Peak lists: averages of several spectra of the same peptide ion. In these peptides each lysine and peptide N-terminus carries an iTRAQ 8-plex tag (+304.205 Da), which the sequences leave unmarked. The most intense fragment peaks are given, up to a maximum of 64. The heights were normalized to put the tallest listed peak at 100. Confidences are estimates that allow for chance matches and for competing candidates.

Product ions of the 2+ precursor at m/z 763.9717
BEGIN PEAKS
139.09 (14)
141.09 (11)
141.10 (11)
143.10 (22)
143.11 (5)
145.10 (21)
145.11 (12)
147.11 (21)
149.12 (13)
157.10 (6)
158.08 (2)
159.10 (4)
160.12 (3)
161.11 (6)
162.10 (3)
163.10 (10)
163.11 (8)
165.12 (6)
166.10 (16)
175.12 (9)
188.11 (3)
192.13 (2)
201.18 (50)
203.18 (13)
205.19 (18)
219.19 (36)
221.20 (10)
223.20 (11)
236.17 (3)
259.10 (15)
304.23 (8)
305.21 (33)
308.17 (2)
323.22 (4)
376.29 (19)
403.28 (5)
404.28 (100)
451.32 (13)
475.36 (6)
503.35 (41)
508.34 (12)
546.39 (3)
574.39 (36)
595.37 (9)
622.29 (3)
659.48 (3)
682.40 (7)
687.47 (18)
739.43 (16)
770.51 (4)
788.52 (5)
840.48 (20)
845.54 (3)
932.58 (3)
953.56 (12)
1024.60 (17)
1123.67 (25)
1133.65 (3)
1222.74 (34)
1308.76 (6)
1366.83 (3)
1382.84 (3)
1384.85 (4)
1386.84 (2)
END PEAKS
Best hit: VVALTGSSGK
Estimated probability: 0.99
Close rivals: none
Chemical formula: C53[13C]14H119N17[15N]2O20; Matched intensity: 48%; Bond coverage: 9 of 9; Residues the ladder does not order: none
Fragment assignments:
| m/z | ion |
|---|---|
| 451.32 | y1 |
| 508.34 | y2 |
| 595.37 | y3 |
| 682.40 | y4 |
| 739.43 | y5 |
| 840.48 | y6 |
| 953.56 | y7 |
| 1024.60 | y8 |
| 1123.67 | y9 |
| 404.28 | b1 |
| 503.35 | b2 |
| 574.39 | b3 |
| 687.47 | b4 |
| 788.52 | b5 |
| 845.54 | b6 |
| 932.58 | b7 |
| 770.51 | b5-H2O |
| 376.29 | a1 |
| 475.36 | a2 |
| 546.39 | a3 |
| 659.48 | a4 |
| 305.21 | intact tag |

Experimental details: Sampled organism(s): Escherichia coli. The fragments were produced by HCD.